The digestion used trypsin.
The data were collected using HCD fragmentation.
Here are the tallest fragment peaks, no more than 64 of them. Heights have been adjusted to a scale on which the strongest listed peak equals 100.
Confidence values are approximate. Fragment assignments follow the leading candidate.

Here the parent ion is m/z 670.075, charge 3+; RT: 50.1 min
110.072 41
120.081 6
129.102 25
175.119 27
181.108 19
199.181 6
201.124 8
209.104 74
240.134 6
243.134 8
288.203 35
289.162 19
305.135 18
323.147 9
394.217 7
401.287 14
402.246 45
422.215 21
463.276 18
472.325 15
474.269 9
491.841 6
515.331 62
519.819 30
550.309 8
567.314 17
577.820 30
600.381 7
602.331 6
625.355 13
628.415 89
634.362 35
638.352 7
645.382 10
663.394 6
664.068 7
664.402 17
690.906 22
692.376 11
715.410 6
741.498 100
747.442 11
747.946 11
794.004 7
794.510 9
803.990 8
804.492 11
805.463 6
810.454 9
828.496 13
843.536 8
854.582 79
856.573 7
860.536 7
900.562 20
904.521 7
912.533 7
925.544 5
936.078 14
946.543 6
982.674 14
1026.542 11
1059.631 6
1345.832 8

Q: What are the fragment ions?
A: 175.119 = y1 | 289.162 = y2 | 402.246 = y3 | 515.331 = y4 | 628.415 = y5 | 741.498 = y6 | 854.582 = y7 | 982.674 = y8 | 491.841 = y8++ | 1345.832 = y11 | 794.004 = y13++ | 843.536 = y14++ | 900.562 = y15++ | 936.078 = y16++ | 209.104 = b2 | 323.147 = b3 | 422.215 = b4 | 550.309 = b5 | 663.394 = b6 | 1026.542 = b9 | 577.820 = b10++ | 634.362 = b11++ | 690.906 = b12++ | 747.442 = b13++ | 803.990 = b14++ | 860.536 = b15++ | 305.135 = b3-H2O | 645.382 = b6-H2O | 625.355 = b11-H2O++ | 181.108 = a2 | 394.217 = a4 | 664.068 = parent-H2O+++ | 664.402 = parent-NH3+++ | 110.072 = imm. H | 120.081 = imm. F | 747.946 = b13++ isotope | 794.510 = y13++ isotope | 804.492 = b14++ isotope

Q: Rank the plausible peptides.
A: HANVKIFSEKLLLLLNR
Confidence in the match: very strong, 99%
Alternatives: none found

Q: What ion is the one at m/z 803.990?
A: m/z 803.990, ion b14++, the first 14 residues (HANVKIFSEKLLLL), charge 2+.